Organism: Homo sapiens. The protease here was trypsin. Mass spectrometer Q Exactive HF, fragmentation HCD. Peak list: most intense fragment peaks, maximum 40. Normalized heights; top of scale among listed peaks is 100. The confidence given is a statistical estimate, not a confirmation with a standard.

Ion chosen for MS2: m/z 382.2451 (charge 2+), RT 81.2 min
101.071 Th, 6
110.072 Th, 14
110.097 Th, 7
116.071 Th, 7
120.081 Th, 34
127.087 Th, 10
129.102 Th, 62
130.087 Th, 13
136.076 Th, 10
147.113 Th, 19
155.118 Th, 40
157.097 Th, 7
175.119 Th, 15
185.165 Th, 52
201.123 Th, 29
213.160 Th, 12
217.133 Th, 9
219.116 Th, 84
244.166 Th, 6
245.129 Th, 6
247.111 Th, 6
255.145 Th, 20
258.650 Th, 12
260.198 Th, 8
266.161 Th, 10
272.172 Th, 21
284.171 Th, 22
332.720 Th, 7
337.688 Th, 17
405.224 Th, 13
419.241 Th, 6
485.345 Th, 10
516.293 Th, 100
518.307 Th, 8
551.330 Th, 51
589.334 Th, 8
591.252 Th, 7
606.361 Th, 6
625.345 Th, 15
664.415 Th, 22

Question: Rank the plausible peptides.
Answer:
1. VLGPIHK 95%

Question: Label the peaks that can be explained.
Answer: imm(H) = 110.072, y1-18 = 129.102, y1-17 = 130.087, y1 = 147.113, a2 = 185.165, b2 = 213.160, y2-18 = 266.161, y2 = 284.171, int. GPIH = 405.224, y5 = 551.330, y6 = 664.415